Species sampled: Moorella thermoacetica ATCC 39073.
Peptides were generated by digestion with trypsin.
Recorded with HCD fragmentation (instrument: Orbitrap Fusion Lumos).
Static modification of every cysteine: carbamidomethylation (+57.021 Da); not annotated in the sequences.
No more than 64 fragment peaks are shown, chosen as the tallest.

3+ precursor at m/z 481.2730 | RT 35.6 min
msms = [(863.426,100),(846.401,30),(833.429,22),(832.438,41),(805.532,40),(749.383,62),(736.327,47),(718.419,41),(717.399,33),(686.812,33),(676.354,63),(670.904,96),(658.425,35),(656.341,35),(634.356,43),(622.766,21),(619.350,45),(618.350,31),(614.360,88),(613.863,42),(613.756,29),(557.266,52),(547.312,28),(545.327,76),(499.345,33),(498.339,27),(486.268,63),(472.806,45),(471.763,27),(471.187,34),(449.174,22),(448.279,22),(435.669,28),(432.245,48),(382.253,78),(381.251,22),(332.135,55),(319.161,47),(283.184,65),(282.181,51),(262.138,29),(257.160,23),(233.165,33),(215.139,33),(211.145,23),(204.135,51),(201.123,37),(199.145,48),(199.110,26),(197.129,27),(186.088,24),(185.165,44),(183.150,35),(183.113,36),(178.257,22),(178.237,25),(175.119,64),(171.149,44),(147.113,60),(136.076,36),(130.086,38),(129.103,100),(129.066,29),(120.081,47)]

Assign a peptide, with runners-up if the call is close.
KNQGEVQIIIDGK 0.99

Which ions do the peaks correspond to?
y1+: 147.113
y2+: 204.135
y3+: 319.161
y4+: 432.245
y5+: 545.327
y6+: 658.425
b5+: 557.266
b6+: 656.341
y1-H2O+: 129.103
y1-NH3+: 130.086
Probable second peptide in the scan: VNDWSTIK (2+), giving y4+ 448.279, y5+ 634.356, y6+ 749.383, y7+ 863.426